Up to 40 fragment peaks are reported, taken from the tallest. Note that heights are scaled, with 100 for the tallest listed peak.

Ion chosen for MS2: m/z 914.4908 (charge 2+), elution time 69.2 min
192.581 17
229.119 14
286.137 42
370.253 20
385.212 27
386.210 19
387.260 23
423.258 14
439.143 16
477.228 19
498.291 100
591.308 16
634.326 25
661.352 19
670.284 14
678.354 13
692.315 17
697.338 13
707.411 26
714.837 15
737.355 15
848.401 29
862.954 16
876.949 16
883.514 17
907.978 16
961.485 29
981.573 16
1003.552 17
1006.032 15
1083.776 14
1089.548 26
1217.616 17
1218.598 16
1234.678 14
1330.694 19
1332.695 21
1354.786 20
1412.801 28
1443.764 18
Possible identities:
  (cam)-IDVLLQQIEELGSEGK (prob. 70%)
Observed mass: 1826.967 Da
Peak annotations:
286.137	b(2)
385.212	b(3)
477.228	y(5)
498.291	b(4)
848.401	y(8)
961.485	y(9)
1089.548	y(10)
1217.616	y(11)
1330.694	y(12)
1443.764	y(13)

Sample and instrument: The sample material stems from Homo sapiens. Recorded for this sample: strain: FreeStyle 293-F; material: cells; treatment: glucagon (1-29); dose: 1 µM; time: 10 min. The enzyme used for digestion was trypsin.